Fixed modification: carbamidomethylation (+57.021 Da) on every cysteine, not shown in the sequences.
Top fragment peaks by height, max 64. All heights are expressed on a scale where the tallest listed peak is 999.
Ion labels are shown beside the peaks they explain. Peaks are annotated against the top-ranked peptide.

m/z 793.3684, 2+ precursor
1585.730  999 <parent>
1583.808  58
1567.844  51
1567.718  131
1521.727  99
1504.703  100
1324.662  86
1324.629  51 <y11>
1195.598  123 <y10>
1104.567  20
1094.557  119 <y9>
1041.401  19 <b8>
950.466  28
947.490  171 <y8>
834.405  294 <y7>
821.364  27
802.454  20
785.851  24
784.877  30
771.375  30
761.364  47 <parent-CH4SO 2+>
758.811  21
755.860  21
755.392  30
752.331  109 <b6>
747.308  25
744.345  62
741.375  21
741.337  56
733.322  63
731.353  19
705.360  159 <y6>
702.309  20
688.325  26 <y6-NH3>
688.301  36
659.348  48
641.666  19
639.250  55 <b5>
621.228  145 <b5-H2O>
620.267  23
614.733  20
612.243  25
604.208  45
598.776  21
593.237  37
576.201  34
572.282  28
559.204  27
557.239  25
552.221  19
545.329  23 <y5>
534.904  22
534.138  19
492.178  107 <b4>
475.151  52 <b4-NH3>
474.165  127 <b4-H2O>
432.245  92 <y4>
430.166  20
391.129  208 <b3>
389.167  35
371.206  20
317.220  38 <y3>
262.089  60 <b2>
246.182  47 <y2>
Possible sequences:
* NM[Oxidation]ETFLECLDAVK: near certain
Mods: oxidation on M2
Intensity explained: 66%
Bond coverage: 10 of 12
Observed mass: 1584.722 Da

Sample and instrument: Proteins were proteolysed with trypsin. Acquired on timsTOF Pro.